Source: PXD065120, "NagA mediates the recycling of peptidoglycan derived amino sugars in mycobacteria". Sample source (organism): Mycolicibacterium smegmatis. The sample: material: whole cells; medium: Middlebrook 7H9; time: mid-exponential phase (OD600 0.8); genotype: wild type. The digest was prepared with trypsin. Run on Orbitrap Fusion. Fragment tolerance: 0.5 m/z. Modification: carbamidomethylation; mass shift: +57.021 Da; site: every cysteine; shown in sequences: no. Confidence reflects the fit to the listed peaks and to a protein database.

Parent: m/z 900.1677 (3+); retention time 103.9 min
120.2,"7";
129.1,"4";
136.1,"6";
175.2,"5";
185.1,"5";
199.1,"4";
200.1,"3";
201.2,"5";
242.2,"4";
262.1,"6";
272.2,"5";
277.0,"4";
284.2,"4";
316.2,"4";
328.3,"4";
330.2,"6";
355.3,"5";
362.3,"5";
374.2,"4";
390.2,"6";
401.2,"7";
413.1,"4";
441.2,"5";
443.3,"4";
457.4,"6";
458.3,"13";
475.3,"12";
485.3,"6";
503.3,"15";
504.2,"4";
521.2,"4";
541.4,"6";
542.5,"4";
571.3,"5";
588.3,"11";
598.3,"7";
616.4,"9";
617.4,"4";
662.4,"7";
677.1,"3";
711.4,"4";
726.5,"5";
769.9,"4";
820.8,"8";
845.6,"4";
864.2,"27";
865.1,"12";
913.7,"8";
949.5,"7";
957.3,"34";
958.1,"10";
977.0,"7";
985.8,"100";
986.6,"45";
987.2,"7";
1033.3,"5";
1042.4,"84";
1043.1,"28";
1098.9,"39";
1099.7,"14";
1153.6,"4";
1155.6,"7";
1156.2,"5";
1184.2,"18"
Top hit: GGFAGLLLGSVSTSVAEAAERPVVVVRG
Posterior probability: 0.99
PTMs: none
Monoisotopic mass: 2697.4814 Da
Error: -0.0 ppm
Explained intensity: 55%
Bonds covered: 10 of 27
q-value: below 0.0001
Neutral mass: 2697.481 Da
Peak annotations: 120.2: imm(F), 262.1: b3+, 390.2: b5+, 475.3: a6+, 485.3: b6-H2O+, 503.3: b6+, 504.2: b6+ isotope, 588.3: a7+, 598.3: b7-H2O+, 616.4: b7+, 617.4: b7+ isotope, 711.4: b8-H2O+, 726.5: y14++, 769.9: y15++, 864.2: y17++, 913.7: y18++, 957.3: y19++, 985.8: y20++, 1042.4: y21++, 1098.9: y22++